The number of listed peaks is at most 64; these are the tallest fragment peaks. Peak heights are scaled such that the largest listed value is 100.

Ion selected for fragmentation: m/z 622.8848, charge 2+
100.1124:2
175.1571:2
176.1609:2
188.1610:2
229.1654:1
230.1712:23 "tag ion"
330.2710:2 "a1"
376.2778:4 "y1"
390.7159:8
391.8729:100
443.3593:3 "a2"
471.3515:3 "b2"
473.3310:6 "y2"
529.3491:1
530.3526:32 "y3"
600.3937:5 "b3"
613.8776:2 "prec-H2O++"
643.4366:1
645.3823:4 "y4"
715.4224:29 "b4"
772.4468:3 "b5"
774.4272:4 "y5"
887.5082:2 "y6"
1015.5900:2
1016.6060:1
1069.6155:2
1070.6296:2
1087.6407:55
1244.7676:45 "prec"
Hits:
  K[+229.1629]LEDGPK[+229.1629] [0.90]
  [+229.1629]-KLEDGPK[+229.1629] [0.05]
Chemical formula: C50[13C]8H99N11[15N]2O16
Theoretical neutral mass: 1243.7542 Da
Share of listed intensity explained: 48%
Bonds covered: 6 of 6
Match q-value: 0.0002
From protein: Elongation factor 1-alpha 1 (Eef1a1, P10126)
Taxon: Mus musculus
Measured neutral mass: 1243.755 Da
Order taken from the database: none

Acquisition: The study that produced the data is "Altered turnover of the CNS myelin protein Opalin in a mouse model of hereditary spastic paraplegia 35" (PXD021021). This one is from Mus musculus. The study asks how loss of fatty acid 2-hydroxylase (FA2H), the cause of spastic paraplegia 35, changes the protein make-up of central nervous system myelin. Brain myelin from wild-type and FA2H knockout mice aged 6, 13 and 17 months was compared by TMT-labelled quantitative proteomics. Recorded for this sample: material: brain myelin; mixed conditions: wild type and FA2H knockout at 6, 13 and 17 months. Enzyme: trypsin. The mass spectrometer was LTQ Orbitrap Velos. The peak lists were processed by MaxQuant, which moves fragments of known charge to their 1+ m/z.